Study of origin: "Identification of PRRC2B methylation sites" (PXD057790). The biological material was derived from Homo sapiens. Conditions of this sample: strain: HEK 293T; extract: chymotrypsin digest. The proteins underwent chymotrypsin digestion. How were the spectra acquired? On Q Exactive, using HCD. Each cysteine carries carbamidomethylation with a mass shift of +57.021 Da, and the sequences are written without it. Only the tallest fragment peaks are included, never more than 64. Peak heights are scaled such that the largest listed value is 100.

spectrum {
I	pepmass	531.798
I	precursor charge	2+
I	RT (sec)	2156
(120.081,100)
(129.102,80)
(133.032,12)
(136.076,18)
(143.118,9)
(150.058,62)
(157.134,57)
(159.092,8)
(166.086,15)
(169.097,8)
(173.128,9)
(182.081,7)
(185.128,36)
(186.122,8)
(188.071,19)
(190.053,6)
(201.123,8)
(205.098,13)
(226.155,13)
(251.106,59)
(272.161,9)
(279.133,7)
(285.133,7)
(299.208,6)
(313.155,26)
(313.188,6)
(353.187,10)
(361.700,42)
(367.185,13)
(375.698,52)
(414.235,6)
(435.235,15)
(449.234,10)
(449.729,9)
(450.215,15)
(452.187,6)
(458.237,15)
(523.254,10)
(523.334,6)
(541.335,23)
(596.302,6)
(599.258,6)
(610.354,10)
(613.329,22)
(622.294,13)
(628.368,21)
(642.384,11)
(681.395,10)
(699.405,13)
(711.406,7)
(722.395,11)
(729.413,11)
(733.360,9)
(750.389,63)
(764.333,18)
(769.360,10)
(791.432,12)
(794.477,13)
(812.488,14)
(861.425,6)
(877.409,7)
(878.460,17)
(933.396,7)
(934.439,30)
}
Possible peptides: {"ALSPKTTITM": "99%"}
Modified residues: none; Molecular formula: C46H83N11O15S; Theoretical neutral mass: 1061.5791 Da; Explained intensity: 29%; Cleavages seen: 5 of 9; Source protein: Protein FAM98B (FAM98B, Q52LJ0); Residues: 259-268; Protein's organism: Homo sapiens; Residues whose order the peaks leave open: A1-L2, P4-T7
Peak identities: y1 150.058 | y2 251.106 | y7 791.432 | y8 878.460 | b2 185.128 | b3 272.161 | b7 699.405 | b8 812.488 | b7-H2O 681.395 | b8-H2O 794.477 | a2 157.134 | int(SPK) 313.188 | int(SPKT) 414.235 | int(PKTTI) 541.335 | int(PKTTIT) 642.384